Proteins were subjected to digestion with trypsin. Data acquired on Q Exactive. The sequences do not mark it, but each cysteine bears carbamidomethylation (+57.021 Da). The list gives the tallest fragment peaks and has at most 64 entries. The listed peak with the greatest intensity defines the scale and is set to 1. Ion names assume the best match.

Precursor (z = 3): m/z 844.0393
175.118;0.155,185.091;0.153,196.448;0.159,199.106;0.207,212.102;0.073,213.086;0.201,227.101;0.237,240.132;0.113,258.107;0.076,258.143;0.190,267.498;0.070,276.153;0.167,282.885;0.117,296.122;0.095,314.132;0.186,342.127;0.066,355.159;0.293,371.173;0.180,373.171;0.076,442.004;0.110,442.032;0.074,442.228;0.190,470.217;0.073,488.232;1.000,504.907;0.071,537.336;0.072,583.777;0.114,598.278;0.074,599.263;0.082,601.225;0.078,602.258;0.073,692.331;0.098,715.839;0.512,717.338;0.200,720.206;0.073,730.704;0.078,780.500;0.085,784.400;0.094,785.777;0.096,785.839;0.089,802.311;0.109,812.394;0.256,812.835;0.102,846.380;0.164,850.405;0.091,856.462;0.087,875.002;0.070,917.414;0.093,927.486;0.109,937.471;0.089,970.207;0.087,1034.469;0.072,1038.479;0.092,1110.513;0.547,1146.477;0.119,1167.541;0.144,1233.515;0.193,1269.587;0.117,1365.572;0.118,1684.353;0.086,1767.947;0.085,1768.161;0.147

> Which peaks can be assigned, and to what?
185.091: a2+
199.106: int. PT
213.086: b2+
227.101: int. PE
258.107: int. EQ
258.143: y2-H2O+
276.153: y2+
296.122: b3-H2O+
314.132: b3+
342.127: int. PDE
355.159: int. PEQ
371.173: int. PIC
373.171: y3-H2O+
442.228: b4+
470.217: y4-H2O+
488.232: y4+
537.336: int. PTKPI
583.777: b10++
598.278: y5-H2O+
599.263: y5-NH3+
717.338: y6+
784.400: a7+
812.394: b7+
846.380: y7+
917.414: y8+
1038.479: b9+
1146.477: y10+
1233.515: y11+

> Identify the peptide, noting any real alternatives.
DPTKPICPEQMSNDAETQPDEK [0.99]

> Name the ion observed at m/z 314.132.
The signal at m/z 314.132 is annotated b3+: the first 3 residues (DPT), charge 1+.